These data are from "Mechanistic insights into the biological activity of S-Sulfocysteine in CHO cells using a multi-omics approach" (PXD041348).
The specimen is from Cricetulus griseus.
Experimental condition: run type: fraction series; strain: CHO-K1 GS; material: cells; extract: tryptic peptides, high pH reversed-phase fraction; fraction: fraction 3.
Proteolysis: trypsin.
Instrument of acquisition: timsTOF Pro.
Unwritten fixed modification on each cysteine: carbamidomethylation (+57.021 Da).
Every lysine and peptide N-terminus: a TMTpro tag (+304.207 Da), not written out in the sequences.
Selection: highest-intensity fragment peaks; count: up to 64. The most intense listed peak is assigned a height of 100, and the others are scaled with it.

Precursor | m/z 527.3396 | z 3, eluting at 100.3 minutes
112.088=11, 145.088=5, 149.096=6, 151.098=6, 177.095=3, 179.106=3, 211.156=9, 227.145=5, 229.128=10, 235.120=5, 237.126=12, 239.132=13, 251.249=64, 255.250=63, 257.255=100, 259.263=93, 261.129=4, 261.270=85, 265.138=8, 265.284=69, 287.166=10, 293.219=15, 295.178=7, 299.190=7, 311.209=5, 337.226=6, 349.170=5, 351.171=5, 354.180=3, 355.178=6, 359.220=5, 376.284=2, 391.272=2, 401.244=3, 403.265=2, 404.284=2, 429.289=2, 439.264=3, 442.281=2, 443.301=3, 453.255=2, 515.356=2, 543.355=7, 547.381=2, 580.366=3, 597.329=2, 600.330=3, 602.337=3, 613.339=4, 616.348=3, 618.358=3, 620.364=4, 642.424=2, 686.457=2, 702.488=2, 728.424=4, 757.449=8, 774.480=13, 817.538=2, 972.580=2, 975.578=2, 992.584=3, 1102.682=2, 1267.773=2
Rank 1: VRVDILEK
Match probability: 90%
Chemical formula: C59[13C]14H128N14[15N]4O19
Theoretical neutral mass: 1578.9954 Da
Precursor error: +1.0 ppm
Bond coverage: 3 of 7
Explained peaks: R-NH3 immonium = 112.088, a1 = 376.284, b1 = 404.284, b2-NH3 = 543.355, y2 = 580.366, b3-NH3 = 642.424, b4-NH3 = 757.449, b4 = 774.480